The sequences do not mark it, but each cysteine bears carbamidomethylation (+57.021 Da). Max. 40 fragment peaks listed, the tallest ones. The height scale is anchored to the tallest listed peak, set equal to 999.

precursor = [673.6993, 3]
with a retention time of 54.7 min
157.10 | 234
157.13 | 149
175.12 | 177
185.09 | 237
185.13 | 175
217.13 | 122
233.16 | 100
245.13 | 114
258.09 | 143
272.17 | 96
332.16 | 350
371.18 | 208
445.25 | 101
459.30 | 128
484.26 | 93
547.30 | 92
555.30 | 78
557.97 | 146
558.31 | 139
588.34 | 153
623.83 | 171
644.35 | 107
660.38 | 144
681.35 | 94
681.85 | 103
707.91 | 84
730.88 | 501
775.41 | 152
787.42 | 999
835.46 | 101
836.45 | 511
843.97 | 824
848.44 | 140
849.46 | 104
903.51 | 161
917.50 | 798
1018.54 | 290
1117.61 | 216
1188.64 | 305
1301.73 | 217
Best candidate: IAYPCLLAVDKDIFQPR
Confidence: very high
PTMs: only the fixed ones
Elemental formula: C93H147N23O25S
Monoisotopic mass: 2018.0659 Da
Precursor error: +5.0 ppm
Share of listed intensity explained: 41%
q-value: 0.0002
Source protein: Electron transfer flavoprotein small subunit (ANACAC_01351, B0MCQ9)
Neutral mass: 2018.076 Da
Order taken from the database: I1-A2, F14-Q15
Peak annotations:
mz,ion
157.13,a2+
175.12,y1+
185.13,b2+
272.17,y2+
332.16,int AYP
371.18,int PCL
445.25,b4+
484.26,int PCLL
547.30,y4+
555.30,int PCLLA
557.97,y14+++
660.38,y5+
707.91,y12++
775.41,y6+
836.45,y14++
903.51,y7+
1018.54,y8+
1117.61,y9+
1188.64,y10+
1301.73,y11+

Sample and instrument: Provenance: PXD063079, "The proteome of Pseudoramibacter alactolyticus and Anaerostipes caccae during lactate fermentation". The study covers Anaerostipes caccae and Pseudoramibacter alactolyticus. Sample conditions: material: cells; time: mid-exponential phase. Proteins were proteolysed with trypsin. Precursors were fragmented using HCD; instrument: Q Exactive.